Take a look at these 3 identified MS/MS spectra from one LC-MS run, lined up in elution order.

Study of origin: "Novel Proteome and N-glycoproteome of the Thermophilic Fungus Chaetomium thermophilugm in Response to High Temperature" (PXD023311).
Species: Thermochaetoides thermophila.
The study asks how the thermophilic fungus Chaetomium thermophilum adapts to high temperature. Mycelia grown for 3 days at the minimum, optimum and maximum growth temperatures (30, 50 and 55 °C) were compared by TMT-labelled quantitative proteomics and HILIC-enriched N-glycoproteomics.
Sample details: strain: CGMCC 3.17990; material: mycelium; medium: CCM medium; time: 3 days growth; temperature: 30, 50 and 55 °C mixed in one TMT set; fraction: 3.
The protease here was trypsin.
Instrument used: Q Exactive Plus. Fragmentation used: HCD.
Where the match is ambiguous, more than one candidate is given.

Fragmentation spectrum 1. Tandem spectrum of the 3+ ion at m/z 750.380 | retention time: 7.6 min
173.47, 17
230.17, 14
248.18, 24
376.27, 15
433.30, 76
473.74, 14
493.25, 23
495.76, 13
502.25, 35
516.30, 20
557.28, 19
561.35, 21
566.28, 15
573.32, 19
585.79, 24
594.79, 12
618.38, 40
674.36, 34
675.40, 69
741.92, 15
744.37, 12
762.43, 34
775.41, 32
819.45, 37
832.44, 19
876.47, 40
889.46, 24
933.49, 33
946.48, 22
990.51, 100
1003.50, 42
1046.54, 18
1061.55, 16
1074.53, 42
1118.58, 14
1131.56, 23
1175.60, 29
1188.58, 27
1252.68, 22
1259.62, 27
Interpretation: (tmt)-GTGAGTTGGGGAGGAGGGGSGGQGK(tmt)
How sure: high
Also possible: none
Elemental formula: C83[13C]8H151N29[15N]2O35
Peak identities:
y1 376.27
y2 433.30
y3 561.35
y4 618.38
y5 675.40
y6 762.43
y7 819.45
y8 876.47
y9 933.49
y10 990.51
y10²⁺ 495.76
y11 1061.55
y12 1118.58
y13 1175.60
b4 516.30
b5 573.32
b6 674.36
b7 775.41
b8 832.44
b9 889.46
b10 946.48
b11 1003.50
b12 1074.53
b13 1131.56
b14 1188.58
b15 1259.62
a12 1046.54
p-H2O³⁺ 744.37
tag ion 230.17

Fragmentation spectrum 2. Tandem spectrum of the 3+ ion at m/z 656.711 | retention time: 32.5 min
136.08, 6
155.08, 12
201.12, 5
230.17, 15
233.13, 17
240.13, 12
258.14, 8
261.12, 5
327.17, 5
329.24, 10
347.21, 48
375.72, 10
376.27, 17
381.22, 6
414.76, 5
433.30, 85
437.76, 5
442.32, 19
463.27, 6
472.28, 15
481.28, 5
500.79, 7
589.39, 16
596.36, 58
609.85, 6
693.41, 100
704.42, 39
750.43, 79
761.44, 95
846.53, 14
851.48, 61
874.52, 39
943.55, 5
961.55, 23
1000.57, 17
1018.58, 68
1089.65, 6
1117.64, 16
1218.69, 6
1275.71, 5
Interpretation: (tmt)-VLFDGLSGVTGPYGK(tmt)
How sure: high
Also possible: none
Elemental formula: C86[13C]8H148N18[15N]2O25
Peak identities:
y1 376.27
y2 433.30
y3 596.36
y4 693.41
y4²⁺ 347.21
y5 750.43
y5²⁺ 375.72
y6 851.48
b1 329.24
b2 442.32
b3 589.39
b4 704.42
b5 761.44
b6 874.52
b7 961.55
b8 1018.58
b9 1117.64
b10 1218.69
b11 1275.71
b7-H2O 943.55
b8-H2O 1000.57
a6 846.53
a9 1089.65
internal-GP 155.08
internal-LS 201.12
internal-PY-CO 233.13
internal-GLS-H2O 240.13
internal-GLS 258.14
internal-PY 261.12
imm Y 136.08
tag ion 230.17

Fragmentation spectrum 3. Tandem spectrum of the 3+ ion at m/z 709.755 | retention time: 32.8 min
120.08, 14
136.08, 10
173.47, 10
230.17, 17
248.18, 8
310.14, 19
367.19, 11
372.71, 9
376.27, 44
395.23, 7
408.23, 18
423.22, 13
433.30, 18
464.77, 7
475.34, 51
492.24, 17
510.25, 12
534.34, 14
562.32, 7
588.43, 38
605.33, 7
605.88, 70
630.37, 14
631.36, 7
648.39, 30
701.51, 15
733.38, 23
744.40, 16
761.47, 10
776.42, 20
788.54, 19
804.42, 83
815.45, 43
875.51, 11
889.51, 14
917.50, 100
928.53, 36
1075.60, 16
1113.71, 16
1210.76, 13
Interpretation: (tmt)-FANNGALPPDLSLIVK(tmt)
How sure: high
Also possible: none
Elemental formula: C93[13C]8H165N21[15N]2O26
Peak identities:
y1 376.27
y2 475.34
y3 588.43
y4 701.51
y5 788.54
y8 1113.71
y9 1210.76
y9²⁺ 605.88
b3 562.32
b5 733.38
b6 804.42
b7 917.50
a6 776.42
a7 889.51
internal-PPD 310.14
internal-LPPD 423.22
internal-PPDLS 510.25
imm F 120.08
tag ion 230.17